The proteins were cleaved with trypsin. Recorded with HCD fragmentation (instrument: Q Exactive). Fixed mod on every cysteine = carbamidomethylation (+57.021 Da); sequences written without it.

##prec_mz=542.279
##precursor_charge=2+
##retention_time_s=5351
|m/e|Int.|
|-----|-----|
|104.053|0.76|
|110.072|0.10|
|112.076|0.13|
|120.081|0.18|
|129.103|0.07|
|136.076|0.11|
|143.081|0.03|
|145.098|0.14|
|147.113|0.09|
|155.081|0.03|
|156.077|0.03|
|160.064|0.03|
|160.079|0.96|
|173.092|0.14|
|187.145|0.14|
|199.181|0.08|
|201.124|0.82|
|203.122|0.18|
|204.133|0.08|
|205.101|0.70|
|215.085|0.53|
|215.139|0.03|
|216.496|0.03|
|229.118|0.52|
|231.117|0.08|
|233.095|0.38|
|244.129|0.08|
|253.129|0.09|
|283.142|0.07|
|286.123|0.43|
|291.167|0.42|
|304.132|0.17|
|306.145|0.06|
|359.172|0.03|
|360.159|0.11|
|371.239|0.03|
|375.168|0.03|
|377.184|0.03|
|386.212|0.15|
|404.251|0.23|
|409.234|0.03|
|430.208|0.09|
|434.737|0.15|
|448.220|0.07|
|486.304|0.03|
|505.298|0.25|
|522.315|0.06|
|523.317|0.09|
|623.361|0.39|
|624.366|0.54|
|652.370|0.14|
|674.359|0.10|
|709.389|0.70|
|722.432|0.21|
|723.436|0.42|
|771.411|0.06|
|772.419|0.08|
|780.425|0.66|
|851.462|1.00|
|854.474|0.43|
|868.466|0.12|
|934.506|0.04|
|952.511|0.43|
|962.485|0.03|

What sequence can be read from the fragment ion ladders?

The neutral mass calculated from the precursor m/z 542.279 and charge 2+ is 1082.543 Da.

y ladder (C-terminus first), start = water + proton (19.018):
y1 147.113: +128.095 = K
y2 204.133: +57.020 = G
y3 291.167: +87.034 = S
y4 404.251: +113.084 = L/I
y5 505.298: +101.047 = T
y6 652.370: +147.072 = F
y7 709.389: +57.019 = G
y8 780.425: +71.036 = A
y9 851.462: +71.037 = A
y10 952.511: +101.049 = T
What is left from the last y ion to MH+: 131.04 = M

b series | from N-terminus | start H+ (1.007):
b2 233.095: +232.088 = a gap that may be M + T (this step gives no order)
b3 304.132: +71.037 = A
b4 375.168: +71.036 = A

MTAAGFTISGK matches; calculated mass 1082.543 Da. Caveat: nothing in these steps tells L from I.

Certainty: firm, 99%
Fragment ions: y1 at 147.113 | y2 at 204.133 | y3 at 291.167 | y4 at 404.251 | y5 at 505.298 | y6 at 652.370 | y7 at 709.389 | y8 at 780.425 | y9 at 851.462 | y10 at 952.511 | b2 at 233.095 | b3 at 304.132 | b4 at 375.168 | y1-H2O at 129.103 | y10-H2O at 934.506 | b2-H2O at 215.085 | b3-H2O at 286.123 | a2 at 205.101 | AA internal at 143.081 | TA-CO internal at 145.098 | TA-H2O internal at 155.081 | TA internal at 173.092 | TI-CO internal at 187.145 | IS internal at 201.124 | TI internal at 215.139 | TAA internal at 244.129 | GFT internal at 306.145 | AGFT internal at 377.184 | imm. M at 104.053 | imm. F at 120.081